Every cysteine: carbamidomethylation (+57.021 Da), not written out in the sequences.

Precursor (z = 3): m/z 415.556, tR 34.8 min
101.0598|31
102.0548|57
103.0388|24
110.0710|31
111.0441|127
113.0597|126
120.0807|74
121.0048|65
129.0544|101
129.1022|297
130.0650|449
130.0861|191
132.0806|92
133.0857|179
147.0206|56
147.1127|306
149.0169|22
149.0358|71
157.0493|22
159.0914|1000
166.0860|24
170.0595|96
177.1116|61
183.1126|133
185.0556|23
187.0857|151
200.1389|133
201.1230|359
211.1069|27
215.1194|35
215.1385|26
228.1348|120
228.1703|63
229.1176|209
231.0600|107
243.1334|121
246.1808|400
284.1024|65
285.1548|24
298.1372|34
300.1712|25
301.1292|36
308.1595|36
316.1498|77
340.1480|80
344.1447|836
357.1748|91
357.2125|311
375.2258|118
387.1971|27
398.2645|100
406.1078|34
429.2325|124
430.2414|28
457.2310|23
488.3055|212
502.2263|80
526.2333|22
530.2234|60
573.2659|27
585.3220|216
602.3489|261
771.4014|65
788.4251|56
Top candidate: IDDIWNLEVK (confident)
PTMs: none; Formula: C57H89N13O18; Monoisotopic mass: 1243.6449 Da; Intensity explained: 70%; Species: Homo sapiens; Neutral mass: 1243.646 Da
What each peak is:
Imm-W: 159.0914
b3: 344.1447
y2: 246.1808
a2: 201.1230
y3-18: 357.2125
y1: 147.1127
y1-18: 129.1022
y5: 602.3489
y5-17: 585.3220
y4: 488.3055
b2: 229.1176
y1-17: 130.0861
internal-NL-28: 200.1389
a4: 429.2325
internal-LE: 243.1334
internal-NL: 228.1348
y3: 375.2258
internal-DD: 231.0600
internal-NLE: 357.1748
a3: 316.1498
y6-17: 771.4014
y2-18: 228.1703
internal-DDIW: 530.2234
Imm-E: 102.0548
y6: 788.4251
internal-WN: 301.1292
b2-18: 211.1069
internal-LE-28: 215.1385
internal-IW: 300.1712
b4: 457.2310

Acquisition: In terms of species, the sample is from Homo sapiens. Conditions of this sample: material: high density lipoprotein (HDL) particles; clinical group: healthy control; fraction: SCX salt step 100 mM; method: 2D SCX/RP LC-MS/MS, Q Exactive. Enzyme used for proteolysis: trypsin. Ions fragmented via HCD.